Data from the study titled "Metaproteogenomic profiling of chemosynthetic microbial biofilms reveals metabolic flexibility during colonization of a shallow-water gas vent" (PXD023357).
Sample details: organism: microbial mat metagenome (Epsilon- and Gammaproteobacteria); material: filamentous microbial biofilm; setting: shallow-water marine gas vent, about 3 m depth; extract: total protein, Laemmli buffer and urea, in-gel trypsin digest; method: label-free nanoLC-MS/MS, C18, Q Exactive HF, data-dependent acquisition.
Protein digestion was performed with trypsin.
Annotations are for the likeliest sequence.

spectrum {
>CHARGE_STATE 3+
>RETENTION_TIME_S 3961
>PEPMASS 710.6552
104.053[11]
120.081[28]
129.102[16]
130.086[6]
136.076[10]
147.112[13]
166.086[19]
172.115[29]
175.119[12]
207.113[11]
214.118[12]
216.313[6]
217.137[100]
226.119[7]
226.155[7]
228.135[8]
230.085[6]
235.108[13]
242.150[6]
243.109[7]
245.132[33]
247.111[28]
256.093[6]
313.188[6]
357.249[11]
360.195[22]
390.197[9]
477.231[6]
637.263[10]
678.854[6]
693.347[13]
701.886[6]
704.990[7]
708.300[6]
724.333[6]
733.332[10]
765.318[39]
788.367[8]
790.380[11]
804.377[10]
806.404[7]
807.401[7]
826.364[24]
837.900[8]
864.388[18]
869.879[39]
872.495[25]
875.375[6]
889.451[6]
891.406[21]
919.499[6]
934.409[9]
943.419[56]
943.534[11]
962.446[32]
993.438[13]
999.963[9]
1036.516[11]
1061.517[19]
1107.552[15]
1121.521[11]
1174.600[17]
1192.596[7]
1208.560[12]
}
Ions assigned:
147.112 y(1) +K
390.197 y(4) +GGE
477.231 y(5) +S
637.263 y(6) +C[Carbamidomethyl]
708.300 y(7) +A
765.318 y(8) +G
864.388 y(9) +V
993.438 y(10) +E
1121.521 y(11) +K
1208.560 y(12) +S
733.332 y(14)^2 +EQ
826.364 y(16)^2 +GE
869.879 y(17)^2 +S
943.419 y(18)^2 +F
999.963 y(19)^2 +L
245.132 b(2) +ML
129.102 y(1)-H2O
130.086 y(1)-NH3
724.333 y(14)-H2O^2
934.409 y(18)-H2O^2
217.137 a(2)
207.113 internal FS-CO
228.135 internal VGA
235.108 internal FS
104.053 imm. M
120.081 imm. F
Best candidate: MLFSGEEQSKEVGAC[Carbamidomethyl]SGGEK (confidence 0.99)
Formula: C87H140N24O34S2 | Calculated monoisotopic mass: 2128.9405 Da | Explained intensity: 53% | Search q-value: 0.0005 | Observed mass: 2128.944 Da | Order not shown by the fragments: G5-E6, E7-Q8, G17-E19